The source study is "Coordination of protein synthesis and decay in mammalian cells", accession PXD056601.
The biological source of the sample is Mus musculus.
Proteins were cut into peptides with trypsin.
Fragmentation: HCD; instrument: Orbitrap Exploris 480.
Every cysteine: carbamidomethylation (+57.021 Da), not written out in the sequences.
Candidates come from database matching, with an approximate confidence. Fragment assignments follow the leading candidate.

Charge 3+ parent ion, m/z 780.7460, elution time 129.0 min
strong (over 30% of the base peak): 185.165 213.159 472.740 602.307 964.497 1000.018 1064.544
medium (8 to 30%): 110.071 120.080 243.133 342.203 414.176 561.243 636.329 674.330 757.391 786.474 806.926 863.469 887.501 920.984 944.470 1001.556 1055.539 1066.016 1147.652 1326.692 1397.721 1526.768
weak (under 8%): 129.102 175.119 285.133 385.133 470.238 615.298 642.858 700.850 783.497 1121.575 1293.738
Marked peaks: 175.119 (y1), 185.165 (a2), 213.159 (b2), 243.133 (int(IE)), 342.203 (b3), 472.740 (y8++), 602.307 (y5), 615.298 (b6), 636.329 (y11++), 700.850 (y12++), 757.391 (y13++), 806.926 (y14++), 863.469 (y15++), 920.984 (y16++), 944.470 (y8), 964.497 (y17++), 1000.018 (y18++), 1055.539 (y19-H2O++), 1064.544 (y19++)
Likeliest peptide: VIEASDIVLEVLDARDPLGCR
Certainty: 99%
Elemental formula: C100H170N28O34S
Bonds covered: 12 of 20
Order taken from the database: V1-I2, V11-D13, A14-D16, P17-C20